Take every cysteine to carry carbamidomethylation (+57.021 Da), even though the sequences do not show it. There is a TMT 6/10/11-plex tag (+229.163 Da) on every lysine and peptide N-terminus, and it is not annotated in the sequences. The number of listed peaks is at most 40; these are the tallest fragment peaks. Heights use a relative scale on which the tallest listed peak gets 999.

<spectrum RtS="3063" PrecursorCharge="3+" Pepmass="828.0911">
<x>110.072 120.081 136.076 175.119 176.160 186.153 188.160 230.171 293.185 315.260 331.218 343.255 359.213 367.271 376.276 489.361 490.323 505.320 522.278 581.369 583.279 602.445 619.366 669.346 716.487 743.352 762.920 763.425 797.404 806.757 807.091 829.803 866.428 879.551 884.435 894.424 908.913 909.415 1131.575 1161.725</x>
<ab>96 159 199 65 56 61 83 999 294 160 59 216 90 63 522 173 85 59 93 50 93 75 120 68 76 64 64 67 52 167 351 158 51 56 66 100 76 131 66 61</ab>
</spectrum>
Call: LFECDRDQM[Oxidation]YYNLLK
Reliability: 0.99
Modified residues: oxidation on M9; Chemical formula: C105[13C]8H174N24[15N]2O32S2; Calculated monoisotopic mass: 2481.2438 Da; Cleavages seen: 10 of 14; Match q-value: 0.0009; Organism: Mus musculus; Measured neutral mass: 2481.251 Da; Order not fixed by the main ion series: C4-D5, R6-D7, Q8-Y10
Peak identities: 120.081 [imm. F], 136.076 [imm. Y], 230.171 [intact tag], 315.260 [a1], 343.255 [b1], 376.276 [y1], 489.361 [y2], 490.323 [b2], 583.279 [b7 2+], 602.445 [y3], 619.366 [b3], 716.487 [y4], 806.757 [precursor-CH4SO 3+], 807.091 [precursor-CH4SO 3+ isotope], 866.428 [a5], 879.551 [y5], 894.424 [b5]

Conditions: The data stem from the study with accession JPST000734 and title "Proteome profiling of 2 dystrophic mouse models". Sample from Mus musculus. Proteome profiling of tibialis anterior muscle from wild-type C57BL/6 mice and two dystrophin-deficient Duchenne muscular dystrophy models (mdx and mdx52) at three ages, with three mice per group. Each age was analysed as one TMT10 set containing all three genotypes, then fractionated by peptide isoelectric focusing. Conditions of this sample: strain: C57BL/6 background; material: tibialis anterior muscle; health: mixed: healthy and Duchenne muscular dystrophy models; multiplexed genotypes: wild type, mdx, mdx52 (3 mice each); fraction: IEF fraction 49. Protein cleavage by trypsin. The fragmentation method was HCD, and the measurements were made on Q Exactive.